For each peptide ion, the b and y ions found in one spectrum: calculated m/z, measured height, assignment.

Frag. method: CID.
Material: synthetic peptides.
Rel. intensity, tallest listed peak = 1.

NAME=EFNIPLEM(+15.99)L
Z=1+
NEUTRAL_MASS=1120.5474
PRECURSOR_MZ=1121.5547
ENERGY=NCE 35
peak_mz|RelativeIntensity|label
391.161|0.022|b3
408.180|0.022|y3
504.245|0.033|b4
601.298|0.076|b5
618.317|1.000|y5
714.382|0.043|b6
731.401|0.457|y6
843.425|0.087|b7
845.444|0.065|y7
990.460|0.054|b8
992.512|0.043|y8
$$$$

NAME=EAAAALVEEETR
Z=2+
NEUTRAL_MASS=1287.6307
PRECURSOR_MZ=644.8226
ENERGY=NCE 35
peak_mz|RelativeIntensity|label
201.087|0.030|b2
272.124|0.070|b3
276.167|0.130|y2
343.161|0.050|b4
381.685|0.010|y6++
405.209|0.130|y3
414.198|0.150|b5
438.227|0.020|y7++
473.746|0.030|y8++
509.264|0.360|y9++
527.282|0.350|b6
534.252|0.260|y4
544.783|0.070|y10++
580.301|0.070|y11++
626.351|0.630|b7
663.294|0.870|y5
755.393|0.150|b8
762.363|1.000|y6
875.447|0.680|y7
884.436|0.070|b9
946.484|0.380|y8
1013.479|0.100|b10
1017.521|0.140|y9
1088.558|0.080|y10
1114.526|0.060|b11
1159.595|0.020|y11
$$$$

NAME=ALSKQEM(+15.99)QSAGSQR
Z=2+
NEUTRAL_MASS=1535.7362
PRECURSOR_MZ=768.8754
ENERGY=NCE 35
peak_mz|RelativeIntensity|label
272.160|0.040|b3
303.178|0.030|y2
390.210|0.080|y3
400.255|0.050|b4
447.231|0.340|y4
510.245|0.120|b9++
518.268|0.270|y5
528.314|0.250|b5
569.251|0.050|y10++
605.300|0.390|y6
617.790|0.020|b12++
633.299|0.480|y11++
657.357|0.180|b6
676.815|1.000|y12++
733.359|0.450|y7
804.392|0.060|b7
880.394|0.410|y8
932.451|0.110|b8
1009.437|0.590|y9
1019.483|0.070|b9
1090.520|0.140|b10
1137.495|0.660|y10
1147.541|0.040|b11
1234.573|0.050|b12
1265.590|0.040|y11
1352.622|0.050|y12
1362.632|0.100|b13
$$$$

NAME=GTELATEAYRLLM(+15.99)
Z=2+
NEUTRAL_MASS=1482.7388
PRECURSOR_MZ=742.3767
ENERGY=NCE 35
peak_mz|RelativeIntensity|label
279.137|0.150|y2
288.119|0.020|b3
392.221|0.190|y3
401.203|0.020|b4
472.240|0.070|b5
546.770|0.200|b10++
548.323|0.430|y4
573.288|0.040|b6
598.821|0.020|y10++
603.312|0.450|b11++
659.854|0.560|b12++
663.342|0.010|y11++
702.330|0.100|b7
711.386|0.420|y5
713.866|0.020|y12++
773.368|0.110|b8
782.423|0.350|y6
911.466|0.210|y7
936.431|0.220|b9
1012.513|0.330|y8
1083.550|0.130|y9
1092.532|0.500|b10
1196.634|0.030|y10
1205.616|0.540|b11
1318.700|1.000|b12
$$$$

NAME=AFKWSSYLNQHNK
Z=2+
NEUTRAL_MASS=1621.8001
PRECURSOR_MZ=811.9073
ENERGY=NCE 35
peak_mz|RelativeIntensity|label
261.156|0.119|y2
347.208|0.119|b3
354.179|0.048|b6++
398.215|0.167|y3
492.253|0.024|b8++
526.273|0.214|y4
533.287|0.667|b4
545.767|0.071|y9++
613.304|0.024|b10++
620.319|0.286|b5
638.807|0.214|y10++
640.316|0.500|y5
681.833|0.048|b11++
702.855|0.595|y11++
707.351|0.167|b6
738.855|0.428|b12++
753.400|0.500|y6
776.389|0.310|y12++
870.414|0.143|b7
916.464|0.333|y7
983.499|0.262|b8
1003.496|0.548|y8
1090.528|1.000|y9
1097.542|0.167|b9
1225.600|0.048|b10
1276.607|0.952|y10
1362.659|0.167|b11
1404.702|0.048|y11
$$$$

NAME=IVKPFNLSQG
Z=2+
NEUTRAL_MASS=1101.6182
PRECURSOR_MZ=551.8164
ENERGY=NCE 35
peak_mz|RelativeIntensity|label
204.098|0.100|y2
213.160|0.210|b2
291.130|0.150|y3
341.255|0.130|b3
404.214|0.060|y4
406.755|0.040|b7++
438.307|0.010|b4
445.740|0.040|y8++
450.271|0.070|b8++
495.274|0.080|y9++
514.300|0.340|b9++
518.257|0.090|y5
585.376|0.080|b5
665.325|0.010|y6
699.419|0.130|b6
762.378|1.000|y7
812.503|0.320|b7
890.473|0.670|y8
899.535|0.370|b8
989.541|0.030|y9
$$$$

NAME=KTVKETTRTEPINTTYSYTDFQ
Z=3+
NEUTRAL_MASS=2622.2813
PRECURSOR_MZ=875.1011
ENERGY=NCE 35
peak_mz|RelativeIntensity|label
294.145|0.040|y2
409.172|0.060|y3
510.219|0.130|y4
587.825|0.120|b10++
636.351|0.030|b11++
673.283|0.060|y5
687.404|0.020|b6
692.893|0.090|b12++
749.915|0.060|b13++
760.315|0.080|y6
800.439|0.110|b14++
850.963|0.110|b15++
918.426|0.080|y15++
923.378|0.110|y7
932.494|0.290|b16++
976.010|0.170|b17++
1019.474|0.010|y17++
1024.426|0.040|y8
1057.542|0.510|b18++
1108.066|0.590|b19++
1125.474|0.050|y9
1148.042|0.020|y19++
1165.579|0.560|b20++
1174.643|0.050|b10
1197.577|0.010|y20++
1239.516|1.000|y10
1248.100|0.070|y21++
1449.653|0.030|y12
$$$$

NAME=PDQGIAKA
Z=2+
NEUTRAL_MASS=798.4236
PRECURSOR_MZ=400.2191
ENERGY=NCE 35
peak_mz|RelativeIntensity|label
213.087|0.990|b2
218.150|0.444|y2
230.150|0.071|y5++
289.187|0.667|y3
294.179|0.030|y6++
341.146|0.737|b3
351.693|0.040|y7++
355.695|0.232|b7++
459.293|0.879|y5
511.251|0.606|b5
582.288|0.879|b6
587.351|1.000|y6
702.378|0.869|y7
710.383|0.162|b7
$$$$

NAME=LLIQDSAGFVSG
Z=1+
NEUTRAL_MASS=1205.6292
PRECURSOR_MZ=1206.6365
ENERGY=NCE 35
peak_mz|RelativeIntensity|label
468.318|0.010|b4
537.267|0.010|y6
583.345|0.050|b5
624.299|0.030|y7
670.377|0.120|b6
739.326|0.040|y8
741.414|0.080|b7
798.436|0.060|b8
867.384|0.090|y9
945.504|0.540|b9
980.468|0.070|y10
1044.572|1.000|b10
1131.604|0.350|b11
$$$$

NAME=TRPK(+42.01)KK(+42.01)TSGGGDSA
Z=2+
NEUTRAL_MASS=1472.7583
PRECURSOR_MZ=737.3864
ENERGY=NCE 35
peak_mz|RelativeIntensity|label
258.156|0.180|b2
463.178|0.040|y6
475.233|0.080|y10++
506.301|0.030|b8++
525.314|0.070|b4
550.210|0.230|y7
563.322|0.040|b10++
608.812|0.030|y12++
649.347|1.000|b12++
651.258|0.250|y8
653.409|0.220|b5
692.863|0.450|b13++
821.364|0.120|y9
823.515|0.450|b6
924.562|0.240|b7
949.458|0.050|y10
1011.595|0.050|b8
1068.616|0.080|b9
1119.564|0.030|y11
1216.617|0.310|y12
$$$$

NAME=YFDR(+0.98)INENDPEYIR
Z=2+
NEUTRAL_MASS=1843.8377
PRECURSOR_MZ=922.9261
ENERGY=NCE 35
peak_mz|RelativeIntensity|label
288.203|0.050|y2
426.166|0.030|b3
451.266|0.120|y3
580.309|0.040|y4
583.251|0.030|b4
584.749|0.020|b9++
631.804|0.010|y10++
677.362|1.000|y5
696.335|0.120|b5
697.797|0.020|b11++
710.347|0.010|y11++
767.860|0.110|y12++
792.389|0.240|y6
810.378|0.100|b6
835.870|0.040|b13++
841.394|0.040|y13++
906.432|0.540|y7
939.421|0.080|b7
1035.474|0.170|y8
1053.464|0.130|b8
1149.517|0.850|y9
1168.491|0.540|b9
1262.601|0.230|y10
1394.586|0.050|b11
1419.686|0.010|y11
1534.713|0.020|y12
1557.649|0.060|b12
1670.733|0.170|b13
$$$$

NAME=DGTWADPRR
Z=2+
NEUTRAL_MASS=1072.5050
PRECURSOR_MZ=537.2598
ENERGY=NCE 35
peak_mz|RelativeIntensity|label
175.119|0.060|y1
272.154|0.030|y4++
274.103|0.010|b3
400.712|0.020|y6++
428.273|0.700|y3
451.236|0.020|y7++
460.183|0.020|b4
479.746|1.000|y8++
531.220|0.020|b5
543.300|0.010|y4
614.337|0.020|y5
646.247|0.190|b6
899.401|0.030|b8
$$$$